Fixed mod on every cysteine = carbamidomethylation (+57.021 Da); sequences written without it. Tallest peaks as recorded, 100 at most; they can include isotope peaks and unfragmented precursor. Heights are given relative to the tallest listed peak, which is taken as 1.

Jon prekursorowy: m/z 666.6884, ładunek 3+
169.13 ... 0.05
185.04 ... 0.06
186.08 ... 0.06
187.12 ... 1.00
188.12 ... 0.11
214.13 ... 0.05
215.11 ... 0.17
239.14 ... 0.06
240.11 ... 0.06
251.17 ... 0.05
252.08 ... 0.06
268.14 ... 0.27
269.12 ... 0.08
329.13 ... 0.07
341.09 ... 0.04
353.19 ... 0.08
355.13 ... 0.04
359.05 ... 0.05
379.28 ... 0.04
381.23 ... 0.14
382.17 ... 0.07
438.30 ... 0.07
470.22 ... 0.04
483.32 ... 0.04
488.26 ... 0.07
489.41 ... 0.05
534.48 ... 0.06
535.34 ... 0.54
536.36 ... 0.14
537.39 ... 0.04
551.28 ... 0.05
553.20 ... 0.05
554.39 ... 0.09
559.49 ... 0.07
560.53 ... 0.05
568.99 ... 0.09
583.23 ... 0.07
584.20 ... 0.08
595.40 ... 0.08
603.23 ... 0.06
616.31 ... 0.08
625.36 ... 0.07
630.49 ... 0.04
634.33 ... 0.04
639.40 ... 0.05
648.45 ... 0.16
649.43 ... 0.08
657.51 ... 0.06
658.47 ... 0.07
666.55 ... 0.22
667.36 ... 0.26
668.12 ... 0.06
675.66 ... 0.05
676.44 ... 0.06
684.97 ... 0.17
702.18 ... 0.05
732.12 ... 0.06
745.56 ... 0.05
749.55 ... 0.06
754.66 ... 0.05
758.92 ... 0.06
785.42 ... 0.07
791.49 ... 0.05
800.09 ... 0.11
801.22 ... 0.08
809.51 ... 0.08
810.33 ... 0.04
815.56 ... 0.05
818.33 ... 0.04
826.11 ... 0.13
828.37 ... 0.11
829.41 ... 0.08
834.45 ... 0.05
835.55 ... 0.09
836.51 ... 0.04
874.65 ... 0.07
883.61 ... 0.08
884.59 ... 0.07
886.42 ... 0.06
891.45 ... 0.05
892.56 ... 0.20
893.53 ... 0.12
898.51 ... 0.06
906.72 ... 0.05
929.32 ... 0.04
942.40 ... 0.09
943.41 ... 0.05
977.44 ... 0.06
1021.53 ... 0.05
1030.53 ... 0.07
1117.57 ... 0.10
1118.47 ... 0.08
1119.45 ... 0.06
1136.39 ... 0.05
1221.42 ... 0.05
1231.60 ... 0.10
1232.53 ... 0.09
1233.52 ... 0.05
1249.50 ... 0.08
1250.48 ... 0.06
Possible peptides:
1. TLNATEHNSGTSHLPGLLK[+8.0142]	99%
Mods: a heavy SILAC label on K19 | Chemical formula: C79[13C]6H140N24[15N]2O29 | Mass error: +0.6 ppm | Explained intensity: 43% | Cleavages seen: 13 of 18 | Source protein: Tastin (TROAP, Q12815) | Location: 478-496 | Species: Homo sapiens | Order taken from the database: T1-L2, T5-E6, G10-S12, L18-K19
Peak annotations: 187.12 is a2 | 535.34 is y5 | 268.14 is y2 | 892.56 is y17^2 | 684.97 is y13^2 | 215.11 is b2 | 648.45 is y6 | 381.23 is y3 | 536.36 is y5+i | 800.09 is y15^2 | 1231.60 is y12 | 1117.57 is y11 | 835.55 is y16^2 | 1232.53 is y12+i | 649.43 is y6+i | 1118.47 is y11+i | 883.61 is y17-H2O^2 | 616.31 is y12^2 | 329.13 is b3 | 1030.53 is y10 | 438.30 is y4 | 785.42 is y7

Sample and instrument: Organism: Homo sapiens. These spectra were measured on Orbitrap Fusion. Expect fragment mass errors of up to 0.5 m/z.